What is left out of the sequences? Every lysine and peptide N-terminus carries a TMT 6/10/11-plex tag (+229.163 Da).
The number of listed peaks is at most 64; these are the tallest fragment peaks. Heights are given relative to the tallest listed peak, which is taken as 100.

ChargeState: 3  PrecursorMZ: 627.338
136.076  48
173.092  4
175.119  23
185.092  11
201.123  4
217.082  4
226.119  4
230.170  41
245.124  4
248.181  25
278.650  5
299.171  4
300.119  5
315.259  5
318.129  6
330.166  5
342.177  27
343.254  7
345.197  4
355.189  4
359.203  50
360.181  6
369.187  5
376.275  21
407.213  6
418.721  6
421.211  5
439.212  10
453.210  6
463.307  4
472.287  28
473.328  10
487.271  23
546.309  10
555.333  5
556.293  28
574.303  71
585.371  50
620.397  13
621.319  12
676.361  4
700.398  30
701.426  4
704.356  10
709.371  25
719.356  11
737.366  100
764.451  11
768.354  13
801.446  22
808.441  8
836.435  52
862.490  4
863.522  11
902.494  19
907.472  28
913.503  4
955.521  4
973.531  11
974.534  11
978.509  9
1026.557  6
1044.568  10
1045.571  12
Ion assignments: 175.12 -> y1 | 359.20 -> y3 | 472.29 -> y4 | 585.37 -> y5 | 700.40 -> y6 | 801.45 -> y7 | 902.49 -> y8 | 973.53 -> y9 | 1044.57 -> y10 | 487.27 -> b2 | 574.30 -> b3 | 737.37 -> b4 | 836.44 -> b5 | 907.47 -> b6 | 978.51 -> b7 | 245.12 -> y2-NH3 | 342.18 -> y3-NH3 | 955.52 -> y9-H2O | 1026.56 -> y10-H2O | 556.29 -> b3-H2O | 719.36 -> b4-H2O | 546.31 -> a3 | 709.37 -> a4 | 808.44 -> a5 | 173.09 -> int AT | 185.09 -> int PS | 217.08 -> int TD | 300.12 -> int TTD-H2O | 318.13 -> int TTD | 330.17 -> int TDI | 421.21 -> int SYVA | 136.08 -> imm. Y | 230.17 -> tag ion | 974.53 -> y9 isotope | 1045.57 -> y10 isotope
Potential peptides:
* EQSYVAATTDIIPSR | 99%
Mods: only the fixed ones
Molecular formula: C79[13C]4H135N20[15N]O28
Monoisotopic mass: 1878.9890 Da
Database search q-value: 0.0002
Protein: Titin (sls, Q9I7U4)
Location: 8843-8857

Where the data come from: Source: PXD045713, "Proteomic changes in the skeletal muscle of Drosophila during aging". The sample under study is from Drosophila melanogaster. Conditions of this sample: run type: fraction series; strain: w1118; material: thorax (skeletal muscle), male; mixed conditions: age 1 week and 8 weeks; fraction: 8. Enzyme used for proteolysis: trypsin. Instrument: Orbitrap Fusion, HCD.